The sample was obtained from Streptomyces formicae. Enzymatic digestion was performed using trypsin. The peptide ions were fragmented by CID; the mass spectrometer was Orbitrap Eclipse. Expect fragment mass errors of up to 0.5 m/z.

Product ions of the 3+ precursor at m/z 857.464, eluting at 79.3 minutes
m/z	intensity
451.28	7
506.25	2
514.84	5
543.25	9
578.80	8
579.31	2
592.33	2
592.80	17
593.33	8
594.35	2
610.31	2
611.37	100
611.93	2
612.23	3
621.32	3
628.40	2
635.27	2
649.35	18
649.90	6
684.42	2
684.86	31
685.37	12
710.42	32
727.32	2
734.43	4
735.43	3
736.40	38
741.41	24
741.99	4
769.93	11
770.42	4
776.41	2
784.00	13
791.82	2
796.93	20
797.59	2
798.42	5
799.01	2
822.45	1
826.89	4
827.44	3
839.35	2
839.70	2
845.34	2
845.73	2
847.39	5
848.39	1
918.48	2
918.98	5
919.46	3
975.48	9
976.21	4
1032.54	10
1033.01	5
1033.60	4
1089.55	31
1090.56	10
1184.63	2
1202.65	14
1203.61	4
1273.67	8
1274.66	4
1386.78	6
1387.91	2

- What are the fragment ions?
  506.25: y4+, 621.32: y5+ +D, 847.39: y7+ +IL, 918.48: y8+ +A, 975.48: y9+ +G, 1032.54: y10+ +G, 1089.55: y11+ +G, 1202.65: y12+ +L, 1273.67: y13+ +A, 1386.78: y14+ +L, 776.41: b5+, 514.84: b7++ +HD, 543.25: b8++ +G, 649.35: b10++ +VL, 684.86: b11++ +A, 741.41: b12++ +L, 769.93: b13++ +G, 798.42: b14++ +G, 826.89: b15++ +G, 918.98: b17++ +AI, 1033.01: b19++ +LD, 592.80: b9++ or y12-H2O++, 848.39: y7+ isotope, 1090.56: y11+ isotope, 1203.61: y12+ isotope, 1274.66: y13+ isotope, 1387.91: y14+ isotope

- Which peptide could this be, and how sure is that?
  1. [TMTpro]-TAVAEHDGVLALGGGAILDETTR [99%]

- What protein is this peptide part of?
  Shikimate kinase (aroK, A0A291Q472), residues 68 to 90.

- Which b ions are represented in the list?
  b5, b7, b8, b10, b11, b12, b13, b14, b15, b17 and b19.

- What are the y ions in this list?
  y4, y5, y7, y8, y9, y10, y11, y12, y13 and y14.